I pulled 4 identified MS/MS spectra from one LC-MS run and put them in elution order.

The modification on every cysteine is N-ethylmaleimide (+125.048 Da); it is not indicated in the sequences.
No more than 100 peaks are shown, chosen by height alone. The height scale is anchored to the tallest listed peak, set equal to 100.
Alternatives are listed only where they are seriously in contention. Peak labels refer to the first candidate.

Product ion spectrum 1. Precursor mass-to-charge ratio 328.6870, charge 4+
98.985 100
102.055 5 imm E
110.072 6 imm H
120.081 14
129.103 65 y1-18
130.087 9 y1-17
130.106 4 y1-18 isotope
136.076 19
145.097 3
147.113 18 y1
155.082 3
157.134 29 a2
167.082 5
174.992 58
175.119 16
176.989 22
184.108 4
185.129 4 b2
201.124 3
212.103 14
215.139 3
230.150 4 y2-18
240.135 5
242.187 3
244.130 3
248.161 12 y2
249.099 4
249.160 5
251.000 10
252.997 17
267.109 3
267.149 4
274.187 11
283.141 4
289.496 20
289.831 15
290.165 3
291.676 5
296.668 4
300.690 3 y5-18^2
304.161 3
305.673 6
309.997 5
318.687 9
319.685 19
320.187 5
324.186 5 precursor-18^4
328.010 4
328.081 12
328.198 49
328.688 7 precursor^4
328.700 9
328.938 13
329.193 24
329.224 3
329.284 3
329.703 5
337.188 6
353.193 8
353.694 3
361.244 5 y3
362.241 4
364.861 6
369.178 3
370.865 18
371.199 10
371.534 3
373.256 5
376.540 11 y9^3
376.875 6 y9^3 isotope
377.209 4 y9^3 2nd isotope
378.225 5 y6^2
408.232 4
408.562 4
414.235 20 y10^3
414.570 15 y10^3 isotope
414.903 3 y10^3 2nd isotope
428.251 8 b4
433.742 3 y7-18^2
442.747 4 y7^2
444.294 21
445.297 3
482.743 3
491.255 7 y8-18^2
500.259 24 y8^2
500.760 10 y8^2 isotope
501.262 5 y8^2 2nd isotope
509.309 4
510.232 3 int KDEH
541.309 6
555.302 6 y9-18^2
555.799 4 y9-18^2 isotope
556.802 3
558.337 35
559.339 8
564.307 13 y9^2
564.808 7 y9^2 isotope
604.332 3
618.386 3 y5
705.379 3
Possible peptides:
1. ALKDEHEKITK (firm)
Protein match: Nucleoprotein TPR (Mgtor, A1Z8P9) | Taxon: Drosophila melanogaster | Order not shown by the fragments: E7-K8

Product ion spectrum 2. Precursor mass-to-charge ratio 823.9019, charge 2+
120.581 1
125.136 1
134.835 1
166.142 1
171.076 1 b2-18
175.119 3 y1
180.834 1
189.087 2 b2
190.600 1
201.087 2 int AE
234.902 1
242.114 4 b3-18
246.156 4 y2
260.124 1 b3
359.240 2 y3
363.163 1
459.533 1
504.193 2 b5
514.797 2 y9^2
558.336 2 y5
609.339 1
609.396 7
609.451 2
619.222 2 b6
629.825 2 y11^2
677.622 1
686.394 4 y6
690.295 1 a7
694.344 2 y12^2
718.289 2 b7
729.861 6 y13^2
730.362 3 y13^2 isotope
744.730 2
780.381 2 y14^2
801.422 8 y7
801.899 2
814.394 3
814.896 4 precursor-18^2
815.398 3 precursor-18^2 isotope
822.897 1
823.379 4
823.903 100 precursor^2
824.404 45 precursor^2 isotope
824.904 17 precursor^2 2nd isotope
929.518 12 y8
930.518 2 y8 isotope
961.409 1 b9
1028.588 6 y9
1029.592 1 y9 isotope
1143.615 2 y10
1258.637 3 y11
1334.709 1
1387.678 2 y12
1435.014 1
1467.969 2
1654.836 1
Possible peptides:
1. STAEDDVKDQQAIAR (firm)
Protein match: LD23647p (Dmel\CG5787, Q9VK59) | Taxon: Drosophila melanogaster | Order not shown by the fragments: Q11-A12

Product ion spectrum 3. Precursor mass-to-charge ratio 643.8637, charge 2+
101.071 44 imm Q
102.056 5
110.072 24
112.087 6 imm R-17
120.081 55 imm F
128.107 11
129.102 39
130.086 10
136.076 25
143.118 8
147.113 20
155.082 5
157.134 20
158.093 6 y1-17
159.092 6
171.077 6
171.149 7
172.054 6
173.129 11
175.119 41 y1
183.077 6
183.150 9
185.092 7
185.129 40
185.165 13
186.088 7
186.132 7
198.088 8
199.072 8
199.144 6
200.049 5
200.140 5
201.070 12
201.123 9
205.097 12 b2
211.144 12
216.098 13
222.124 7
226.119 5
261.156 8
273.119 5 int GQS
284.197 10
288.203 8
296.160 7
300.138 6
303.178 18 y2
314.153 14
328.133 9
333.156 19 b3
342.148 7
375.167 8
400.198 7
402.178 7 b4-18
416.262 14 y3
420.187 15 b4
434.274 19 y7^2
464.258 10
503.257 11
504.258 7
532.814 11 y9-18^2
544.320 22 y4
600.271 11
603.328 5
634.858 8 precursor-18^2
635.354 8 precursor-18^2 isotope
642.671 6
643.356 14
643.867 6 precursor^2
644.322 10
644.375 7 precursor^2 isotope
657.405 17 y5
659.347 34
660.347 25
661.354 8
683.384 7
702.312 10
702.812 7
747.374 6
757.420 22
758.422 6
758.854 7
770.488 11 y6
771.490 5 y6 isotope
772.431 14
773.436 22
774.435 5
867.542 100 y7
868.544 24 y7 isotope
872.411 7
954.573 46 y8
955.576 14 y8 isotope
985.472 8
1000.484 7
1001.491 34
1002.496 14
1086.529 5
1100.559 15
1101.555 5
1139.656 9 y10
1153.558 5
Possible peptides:
1. FGQSPLLQLQR (firm)
Protein match: BcDNA.LD23876 (Dmel\CG11970, Q9Y0Z1) | Taxon: Drosophila melanogaster | Order not shown by the fragments: none

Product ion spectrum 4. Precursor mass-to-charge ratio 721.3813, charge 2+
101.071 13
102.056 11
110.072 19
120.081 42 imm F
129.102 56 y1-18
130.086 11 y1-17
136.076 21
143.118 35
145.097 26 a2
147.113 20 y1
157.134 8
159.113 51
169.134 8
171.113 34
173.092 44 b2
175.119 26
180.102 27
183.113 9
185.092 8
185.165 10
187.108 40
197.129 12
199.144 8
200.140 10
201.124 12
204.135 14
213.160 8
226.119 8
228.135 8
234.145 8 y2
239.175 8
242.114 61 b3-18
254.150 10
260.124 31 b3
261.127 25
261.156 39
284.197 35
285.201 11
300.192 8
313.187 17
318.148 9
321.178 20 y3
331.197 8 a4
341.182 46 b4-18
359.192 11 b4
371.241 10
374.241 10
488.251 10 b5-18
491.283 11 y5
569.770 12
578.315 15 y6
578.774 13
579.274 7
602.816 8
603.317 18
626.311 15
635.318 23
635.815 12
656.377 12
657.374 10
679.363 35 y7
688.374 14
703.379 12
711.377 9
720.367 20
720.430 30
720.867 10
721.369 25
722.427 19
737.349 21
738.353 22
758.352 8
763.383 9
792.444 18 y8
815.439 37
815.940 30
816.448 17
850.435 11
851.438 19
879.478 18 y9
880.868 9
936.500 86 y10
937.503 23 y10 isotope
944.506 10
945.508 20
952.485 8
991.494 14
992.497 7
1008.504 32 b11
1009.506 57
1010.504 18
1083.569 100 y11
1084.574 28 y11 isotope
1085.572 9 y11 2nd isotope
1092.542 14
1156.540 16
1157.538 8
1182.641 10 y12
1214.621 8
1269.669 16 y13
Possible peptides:
1. TASVFGSITSGISSK (firm)
Order not shown by the fragments: T1-A2
Likely interfering peptide: GILM[+15.9949]GTLSM[+15.9949]ELGGK, 2+, precursor 719.87. Ions: 171.113 -> b2, 204.135 -> y2, 261.156 -> y3, 284.197 -> b3, 374.241 -> y4, 737.349 -> y7, 850.435 -> y8

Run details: Source organism: Drosophila melanogaster. Conditions of this sample: strain: S2R+; material: cells; genotype: control knockdown (lacZ dsRNA). Proteolysis was carried out with trypsin. Run on Q Exactive Plus, fragmented with HCD.